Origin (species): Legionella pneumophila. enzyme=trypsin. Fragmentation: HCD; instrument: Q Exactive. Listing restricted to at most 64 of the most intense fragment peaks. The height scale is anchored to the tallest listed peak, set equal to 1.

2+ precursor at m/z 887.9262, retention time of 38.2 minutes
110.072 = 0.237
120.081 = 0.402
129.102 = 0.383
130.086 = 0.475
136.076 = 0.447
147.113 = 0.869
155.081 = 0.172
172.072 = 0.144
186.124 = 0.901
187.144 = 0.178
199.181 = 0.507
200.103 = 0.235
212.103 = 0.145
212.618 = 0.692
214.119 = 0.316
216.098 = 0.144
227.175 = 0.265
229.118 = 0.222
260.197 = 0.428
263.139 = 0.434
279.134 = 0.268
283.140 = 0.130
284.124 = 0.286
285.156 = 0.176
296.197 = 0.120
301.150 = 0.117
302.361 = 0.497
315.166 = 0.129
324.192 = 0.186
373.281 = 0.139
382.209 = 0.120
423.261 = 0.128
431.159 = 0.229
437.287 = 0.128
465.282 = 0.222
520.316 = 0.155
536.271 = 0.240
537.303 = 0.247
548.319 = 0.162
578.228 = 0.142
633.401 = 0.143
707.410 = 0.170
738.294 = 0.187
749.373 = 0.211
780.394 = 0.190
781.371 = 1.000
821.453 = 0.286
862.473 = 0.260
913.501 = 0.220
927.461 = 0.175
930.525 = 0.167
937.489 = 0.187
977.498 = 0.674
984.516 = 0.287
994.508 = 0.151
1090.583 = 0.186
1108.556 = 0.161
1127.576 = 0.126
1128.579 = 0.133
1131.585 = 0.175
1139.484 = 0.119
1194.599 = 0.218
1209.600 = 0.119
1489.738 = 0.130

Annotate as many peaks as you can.
mz,ion
147.113,y1
260.197,y2
423.261,y3
537.303,y4
707.410,y6
821.453,y7
984.516,y8
1131.585,y9
781.371,y13²⁺
214.119,b2
129.102,y1-H2O
130.086,y1-NH3
749.373,y13-CH4SO²⁺
186.124,a2
284.124,int PGE
285.156,int NGI
431.159,int PGEM(ox)
578.228,int PGEM(ox)F
120.081,imm. F
136.076,imm. Y

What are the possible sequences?
NVPGEM(ox)FYNGINYLK 99%

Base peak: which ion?
It is y13²⁺ at m/z 781.371: the last 13 residues (PGEMFYNGINYLK), charge 2+.

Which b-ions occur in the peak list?
b2.

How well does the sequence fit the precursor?
Compared with the calculated m/z (887.9271), the error amounts to -1.0 ppm.